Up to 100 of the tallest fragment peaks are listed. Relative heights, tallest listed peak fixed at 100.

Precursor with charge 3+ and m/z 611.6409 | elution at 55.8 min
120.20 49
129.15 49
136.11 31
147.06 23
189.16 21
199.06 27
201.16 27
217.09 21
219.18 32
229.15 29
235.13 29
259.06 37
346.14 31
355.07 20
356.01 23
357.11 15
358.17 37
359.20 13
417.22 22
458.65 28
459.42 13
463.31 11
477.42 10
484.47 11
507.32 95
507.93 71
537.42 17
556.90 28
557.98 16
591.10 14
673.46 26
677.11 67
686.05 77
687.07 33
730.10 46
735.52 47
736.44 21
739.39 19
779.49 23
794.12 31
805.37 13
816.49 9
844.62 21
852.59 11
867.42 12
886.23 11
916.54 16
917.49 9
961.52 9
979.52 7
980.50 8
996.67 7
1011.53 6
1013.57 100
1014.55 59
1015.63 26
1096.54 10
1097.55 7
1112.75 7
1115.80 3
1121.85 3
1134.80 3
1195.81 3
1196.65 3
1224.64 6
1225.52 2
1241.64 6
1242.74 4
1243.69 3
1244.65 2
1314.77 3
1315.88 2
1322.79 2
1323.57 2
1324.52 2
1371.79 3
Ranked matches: {"ESFVEEVPHIEYVQK": "confident, 98%"}
PTMs: none | Theoretical neutral mass: 1831.8992 Da | Mass error: +0.9 ppm | Share of listed intensity explained: 51% | Backbone bonds with an ion: 12 of 14 | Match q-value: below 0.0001 | Protein: Centrosome-associated protein ALMS1 (Alms1, Q8K4E0) | Order taken from the database: I10-E11, V13-Q14
Peak labels: {"Imm-F": 120.20, "y1-H2O": 129.15, "Imm-Y": 136.11, "y1": 147.06, "a2": 189.16, "b2-H2O": 199.06, "b2": 217.09, "b3-H2O": 346.14, "y7++": 458.65, "b4": 463.31, "y8++": 507.32, "y4": 537.42, "y9++": 556.90, "y11++": 686.05, "b12++": 730.10, "y12++": 735.52, "y6": 779.49, "y14++": 852.59, "y7": 916.54, "y8": 1013.57, "y8 isotope": 1014.55, "y9": 1112.75, "y10-NH3": 1224.64, "y10-NH3 isotope": 1225.52, "y10": 1241.64, "y10 isotope": 1242.74}

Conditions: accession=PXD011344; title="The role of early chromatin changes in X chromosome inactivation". Derived from Mus musculus. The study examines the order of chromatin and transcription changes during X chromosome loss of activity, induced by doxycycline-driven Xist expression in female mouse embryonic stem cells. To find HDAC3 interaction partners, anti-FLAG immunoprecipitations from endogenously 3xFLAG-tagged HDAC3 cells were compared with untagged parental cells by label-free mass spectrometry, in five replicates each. The sample: strain: TX1072 female embryonic stem cell line or derived clone; material: embryonic stem cell nuclear extract; extract: anti-FLAG immunoprecipitation, on-bead digest. Digestion enzyme: trypsin. Data were collected with HCD fragmentation on Orbitrap Fusion. MS2 resolution: low (0.5 m/z tolerance).